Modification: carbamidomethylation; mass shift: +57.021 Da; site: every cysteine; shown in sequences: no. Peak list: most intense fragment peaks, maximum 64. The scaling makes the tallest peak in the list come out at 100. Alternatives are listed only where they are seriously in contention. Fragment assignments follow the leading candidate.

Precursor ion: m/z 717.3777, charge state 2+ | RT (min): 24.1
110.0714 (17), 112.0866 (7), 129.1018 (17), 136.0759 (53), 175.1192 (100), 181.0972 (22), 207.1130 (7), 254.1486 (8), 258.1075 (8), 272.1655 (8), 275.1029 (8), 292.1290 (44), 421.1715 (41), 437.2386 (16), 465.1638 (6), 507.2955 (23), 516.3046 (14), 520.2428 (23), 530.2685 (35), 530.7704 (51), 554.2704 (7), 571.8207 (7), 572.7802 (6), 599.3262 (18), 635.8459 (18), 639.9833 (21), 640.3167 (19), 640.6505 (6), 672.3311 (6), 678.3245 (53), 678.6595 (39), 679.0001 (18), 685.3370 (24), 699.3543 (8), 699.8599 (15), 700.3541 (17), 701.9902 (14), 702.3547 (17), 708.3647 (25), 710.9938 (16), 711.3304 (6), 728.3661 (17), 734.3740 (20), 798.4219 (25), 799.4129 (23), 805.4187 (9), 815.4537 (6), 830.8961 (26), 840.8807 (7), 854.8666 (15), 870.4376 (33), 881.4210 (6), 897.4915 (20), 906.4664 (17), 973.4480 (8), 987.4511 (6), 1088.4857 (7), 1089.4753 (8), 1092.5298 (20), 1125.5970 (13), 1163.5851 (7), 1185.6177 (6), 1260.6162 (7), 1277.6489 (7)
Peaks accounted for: 175.12 = y1 +R | 516.30 = y4 +QGR | 702.35 = y6 +GE | 815.45 = y7 +L | 507.30 = y9(2+) +VV | 571.82 = y10(2+) +E | 635.85 = y11(2+) +Q | 292.13 = b2 +YQ | 421.17 = b3 +E | 520.24 = b4 +V | 685.34 = y6-17 | 798.42 = y7-17 | 897.49 = y8-17 | 1125.60 = y10-17 | 275.10 = b2-17 | 708.36 = precursor-18(2+) | 112.09 = immonium R-17 | 136.08 = immonium Y
Possible sequences:
1) YQEVVLGEQGRR - 0.99
Formula: C61H100N20O20; Calculated monoisotopic mass: 1432.7423 Da; Precursor mass error: -1.0 ppm; Matched intensity: 40%; Bond coverage: 8 of 11; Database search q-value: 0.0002; Species: Frankia alni; Precursor neutral mass: 1432.741 Da; Residues whose order the peaks leave open: G7-E8, Q9-R11

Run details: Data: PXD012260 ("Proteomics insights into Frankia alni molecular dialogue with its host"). Taxonomy: Frankia alni ACN14a. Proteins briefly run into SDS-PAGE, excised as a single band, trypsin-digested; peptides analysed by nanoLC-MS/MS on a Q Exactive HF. Conditions of this sample: strain: ACN14a. Enzyme used for proteolysis: trypsin.